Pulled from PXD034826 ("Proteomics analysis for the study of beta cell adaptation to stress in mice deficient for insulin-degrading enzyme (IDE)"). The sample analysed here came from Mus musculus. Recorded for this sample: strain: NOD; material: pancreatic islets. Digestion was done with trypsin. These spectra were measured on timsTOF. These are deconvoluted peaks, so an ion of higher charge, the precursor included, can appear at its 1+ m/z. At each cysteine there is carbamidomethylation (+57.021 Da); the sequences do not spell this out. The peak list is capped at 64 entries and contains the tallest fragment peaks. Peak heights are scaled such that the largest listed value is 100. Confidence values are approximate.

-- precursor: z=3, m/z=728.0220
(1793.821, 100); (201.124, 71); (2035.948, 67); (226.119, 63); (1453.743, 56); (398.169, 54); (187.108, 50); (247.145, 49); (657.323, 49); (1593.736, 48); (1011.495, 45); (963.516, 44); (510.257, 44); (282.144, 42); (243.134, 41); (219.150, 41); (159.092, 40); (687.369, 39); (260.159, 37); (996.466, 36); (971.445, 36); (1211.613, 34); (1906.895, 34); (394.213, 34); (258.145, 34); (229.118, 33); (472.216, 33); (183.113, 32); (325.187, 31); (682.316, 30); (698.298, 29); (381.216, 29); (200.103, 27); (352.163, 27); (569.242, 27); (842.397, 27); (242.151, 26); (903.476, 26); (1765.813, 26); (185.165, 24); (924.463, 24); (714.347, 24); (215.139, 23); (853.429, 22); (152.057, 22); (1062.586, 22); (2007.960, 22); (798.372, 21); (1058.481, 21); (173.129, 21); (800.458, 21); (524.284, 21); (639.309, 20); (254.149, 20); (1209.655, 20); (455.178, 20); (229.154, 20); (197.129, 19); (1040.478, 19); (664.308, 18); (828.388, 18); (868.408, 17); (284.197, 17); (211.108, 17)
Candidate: RAEDQELESLSAIEAELEK with a sodium ion in place of a proton (+21.982 Da); the site is not settled
Probability: 0.90
Taxon: Mus musculus
Neutral mass: 2181.044 Da
Assignments:
| m/z | ion |
|---|---|
| 258.15 | y2-H2O |
| 472.22 | b4 |
| 842.40 | b7 |
| 853.43 | y7 |
| 924.46 | y8 |
| 971.45 | b8 |
| 1011.50 | y9 |
| 1058.48 | b9 |
| 1211.61 | y11 |
| 1453.74 | y13 |
| 1593.74 | b14 |
| 1765.81 | a16 |
| 1793.82 | b16 |
| 1906.90 | b17 |
| 2007.96 | a18 |
| 2035.95 | b18 |